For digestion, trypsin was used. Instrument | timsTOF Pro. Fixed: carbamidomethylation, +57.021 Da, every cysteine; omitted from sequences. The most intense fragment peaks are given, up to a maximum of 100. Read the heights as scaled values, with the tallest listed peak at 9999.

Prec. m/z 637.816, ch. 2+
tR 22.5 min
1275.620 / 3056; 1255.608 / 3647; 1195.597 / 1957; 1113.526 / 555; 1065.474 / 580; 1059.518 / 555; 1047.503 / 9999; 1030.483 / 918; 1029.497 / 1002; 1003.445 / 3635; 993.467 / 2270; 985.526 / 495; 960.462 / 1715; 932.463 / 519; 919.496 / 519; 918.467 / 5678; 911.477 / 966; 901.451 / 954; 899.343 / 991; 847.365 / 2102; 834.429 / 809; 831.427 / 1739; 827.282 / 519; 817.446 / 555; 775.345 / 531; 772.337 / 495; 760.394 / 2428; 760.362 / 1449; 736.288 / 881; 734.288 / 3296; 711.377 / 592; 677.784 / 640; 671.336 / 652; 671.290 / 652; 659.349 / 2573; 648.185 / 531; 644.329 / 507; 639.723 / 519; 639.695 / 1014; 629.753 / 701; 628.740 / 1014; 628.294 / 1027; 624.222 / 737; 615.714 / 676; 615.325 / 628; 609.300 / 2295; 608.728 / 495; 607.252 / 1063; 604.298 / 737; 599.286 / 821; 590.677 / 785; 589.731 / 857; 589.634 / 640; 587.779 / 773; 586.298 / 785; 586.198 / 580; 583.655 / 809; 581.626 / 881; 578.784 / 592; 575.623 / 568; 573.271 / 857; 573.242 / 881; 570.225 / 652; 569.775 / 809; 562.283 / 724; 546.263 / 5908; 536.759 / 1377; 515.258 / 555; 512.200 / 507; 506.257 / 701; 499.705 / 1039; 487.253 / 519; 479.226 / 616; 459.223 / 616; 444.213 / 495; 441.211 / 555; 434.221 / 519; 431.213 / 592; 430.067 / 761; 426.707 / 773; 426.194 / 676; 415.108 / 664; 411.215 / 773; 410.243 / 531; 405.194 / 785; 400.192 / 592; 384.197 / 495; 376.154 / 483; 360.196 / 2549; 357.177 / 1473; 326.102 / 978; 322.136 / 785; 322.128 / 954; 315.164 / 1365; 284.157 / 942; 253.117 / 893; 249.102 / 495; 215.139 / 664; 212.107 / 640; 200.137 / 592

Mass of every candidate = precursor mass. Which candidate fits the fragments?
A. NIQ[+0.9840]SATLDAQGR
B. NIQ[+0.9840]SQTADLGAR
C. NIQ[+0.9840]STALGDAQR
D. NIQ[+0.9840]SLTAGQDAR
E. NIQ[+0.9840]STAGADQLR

A

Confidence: 0.98
What each peak is: 360.196 (y3 +QGR), 546.263 (y5 +DA), 659.349 (y6 +L), 760.394 (y7 +T), 831.427 (y8 +A), 918.467 (y9 +S), 1047.503 (y10 +Q[+0.9840]), 357.177 (b3 +NIQ[+0.9840]), 444.213 (b4 +S), 901.451 (y9-NH3), 1029.497 (y10-H2O), 1030.483 (y10-NH3), 515.258 (y10-H2O++), 426.194 (b4-H2O), 711.377 (b7-H2O), 200.137 (a2)